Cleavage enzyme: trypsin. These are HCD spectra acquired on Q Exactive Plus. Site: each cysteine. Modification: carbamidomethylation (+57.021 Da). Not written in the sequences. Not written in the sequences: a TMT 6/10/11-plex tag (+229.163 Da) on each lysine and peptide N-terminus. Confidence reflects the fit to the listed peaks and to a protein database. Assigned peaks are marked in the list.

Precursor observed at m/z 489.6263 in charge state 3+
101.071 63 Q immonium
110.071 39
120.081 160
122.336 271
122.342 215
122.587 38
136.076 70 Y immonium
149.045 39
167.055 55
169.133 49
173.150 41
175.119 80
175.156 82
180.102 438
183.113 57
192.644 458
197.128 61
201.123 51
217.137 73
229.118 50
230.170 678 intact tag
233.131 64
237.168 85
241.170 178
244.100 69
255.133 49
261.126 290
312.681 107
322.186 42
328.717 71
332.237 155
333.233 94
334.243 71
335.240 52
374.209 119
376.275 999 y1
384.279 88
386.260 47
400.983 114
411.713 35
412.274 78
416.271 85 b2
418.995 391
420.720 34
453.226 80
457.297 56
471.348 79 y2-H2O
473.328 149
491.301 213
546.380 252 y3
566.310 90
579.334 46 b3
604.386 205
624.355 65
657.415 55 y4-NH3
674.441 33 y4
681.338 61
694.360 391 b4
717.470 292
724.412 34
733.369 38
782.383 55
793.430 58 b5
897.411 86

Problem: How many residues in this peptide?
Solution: 9 amino acid residues.

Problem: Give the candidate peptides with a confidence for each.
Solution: SVYDVQGIK, 99%

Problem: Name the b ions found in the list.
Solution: b2, b3, b4 and b5.

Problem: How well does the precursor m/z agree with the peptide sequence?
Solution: The error is +1.7 ppm relative to the theoretical m/z of 489.6255.